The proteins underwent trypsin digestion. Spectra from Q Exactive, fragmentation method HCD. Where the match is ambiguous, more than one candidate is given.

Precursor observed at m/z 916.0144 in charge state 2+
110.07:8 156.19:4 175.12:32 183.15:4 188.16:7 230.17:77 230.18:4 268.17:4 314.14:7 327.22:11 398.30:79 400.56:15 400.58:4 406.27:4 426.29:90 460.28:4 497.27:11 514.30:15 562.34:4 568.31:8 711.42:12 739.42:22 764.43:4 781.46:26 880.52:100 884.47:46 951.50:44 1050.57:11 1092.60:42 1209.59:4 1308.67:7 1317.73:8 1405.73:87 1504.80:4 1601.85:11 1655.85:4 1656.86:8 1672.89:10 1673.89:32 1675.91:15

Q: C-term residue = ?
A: R, that is, arginine.

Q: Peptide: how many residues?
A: It has 15 residues.

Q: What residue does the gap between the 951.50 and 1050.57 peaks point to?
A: Peak-to-peak difference 99.07; matches valine (V), residue mass 99.07.

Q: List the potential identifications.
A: (tmt)-PVPSEPDVPVAPLER (prob. 99%)

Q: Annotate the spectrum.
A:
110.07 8 n/a
156.19 4 n/a
175.12 32 y1
183.15 4 n/a
188.16 7 n/a
230.17 77 intact tag
230.18 4 n/a
268.17 4 internal-PVA
314.14 7 internal-PSE
327.22 11 b1
398.30 79 a2
400.56 15 n/a
400.58 4 n/a
406.27 4 n/a
426.29 90 b2
460.28 4 n/a
497.27 11 y4-NH3
514.30 15 y4
562.34 4 n/a
568.31 8 y5-NH3
711.42 12 a5
739.42 22 b5
764.43 4 y7-NH3
781.46 26 y7
880.52 100 y8
884.47 46 n/a
951.50 44 b7
1050.57 11 b8
1092.60 42 y10
1209.59 4 n/a
1308.67 7 y12
1317.73 8 b11
1405.73 87 y13
1504.80 4 y14
1601.85 11 n/a
1655.85 4 n/a
1656.86 8 n/a
1672.89 10 n/a
1673.89 32 n/a
1675.91 15 n/a

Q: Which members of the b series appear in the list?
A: b1, b2, b5, b7, b8 and b11.

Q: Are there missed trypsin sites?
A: None were missed.